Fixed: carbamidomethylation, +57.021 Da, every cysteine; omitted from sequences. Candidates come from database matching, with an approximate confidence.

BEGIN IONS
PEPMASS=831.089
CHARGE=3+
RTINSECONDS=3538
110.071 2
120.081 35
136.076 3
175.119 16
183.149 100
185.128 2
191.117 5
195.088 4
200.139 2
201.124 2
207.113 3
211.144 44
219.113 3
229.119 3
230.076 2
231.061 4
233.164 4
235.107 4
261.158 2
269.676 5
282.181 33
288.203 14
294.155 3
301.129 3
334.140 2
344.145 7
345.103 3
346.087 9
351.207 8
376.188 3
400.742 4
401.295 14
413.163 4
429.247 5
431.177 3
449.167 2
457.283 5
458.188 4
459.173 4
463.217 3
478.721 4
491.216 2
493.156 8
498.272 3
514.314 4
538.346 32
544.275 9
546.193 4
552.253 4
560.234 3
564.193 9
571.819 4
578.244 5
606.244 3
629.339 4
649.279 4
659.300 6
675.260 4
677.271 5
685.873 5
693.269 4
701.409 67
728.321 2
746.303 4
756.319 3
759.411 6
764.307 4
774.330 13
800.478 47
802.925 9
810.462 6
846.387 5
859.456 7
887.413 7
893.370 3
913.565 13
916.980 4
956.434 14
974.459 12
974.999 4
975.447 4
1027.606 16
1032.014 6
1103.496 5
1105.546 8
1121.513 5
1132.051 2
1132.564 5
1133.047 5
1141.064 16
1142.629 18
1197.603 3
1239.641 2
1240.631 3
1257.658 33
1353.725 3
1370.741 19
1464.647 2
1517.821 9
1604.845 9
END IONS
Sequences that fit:
* PIAFDDDLSFLDDNLVYHILR | near certain, 99%
Modified residues: none
Elemental formula: C115H171N27O35
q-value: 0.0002
Observed mass: 2490.245 Da
Stretches of unproven order: H18-I19
Assignments:
110.071 H immonium
120.081 F immonium
136.076 Y immonium
175.119 y1+
183.149 a2+
185.128 int IA
191.117 int AF-CO
201.124 int LS
207.113 int SF-CO
211.144 b2+
219.113 int AF
229.119 int DL
230.076 int DN
231.061 int DD
233.164 int FL-CO
235.107 int SF
261.158 int FL
269.676 y4++
282.181 b3+
288.203 y2+
301.129 int YH
334.140 int AFD
344.145 int DDL
345.103 int DDN
346.087 int DDD
351.207 y5++
376.188 int FLD
400.742 y6++
429.247 b4+
431.177 int DDLS
449.167 int AFDD
457.283 y7++
458.188 int LDDN
459.173 int DDDL
463.217 int DLSF
491.216 int FLDD
493.156 int FDDD
538.346 y4+
544.275 b5+
571.819 y9++
629.339 y10++
659.300 b6+
685.873 y11++
701.409 y5+
756.319 b7-H2O+
759.411 y12++
774.330 b7+
800.478 y6+
802.925 y13++
887.413 b8+
913.565 y7+
916.980 y15++
956.434 b9-H2O+
1027.606 y8+
1032.014 y17++
1103.496 b10-H2O+
1105.546 y18++
1121.513 b10+
1132.051 y19-H2O++
1132.564 y19-H2O++ M+1
1141.064 y19++
1142.629 y9+
1197.603 y20++
1239.641 y10-H2O+
1240.631 y10-NH3+
1257.658 y10+
1353.725 y11-NH3+
1370.741 y11+
1464.647 b13+
1517.821 y12+
1604.845 y13+

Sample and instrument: Experimental condition: run type: standard; material: synthetic tryptic peptide pool. These are HCD spectra acquired on Orbitrap Fusion ETD. No biological sample was used; the peptides were synthesised.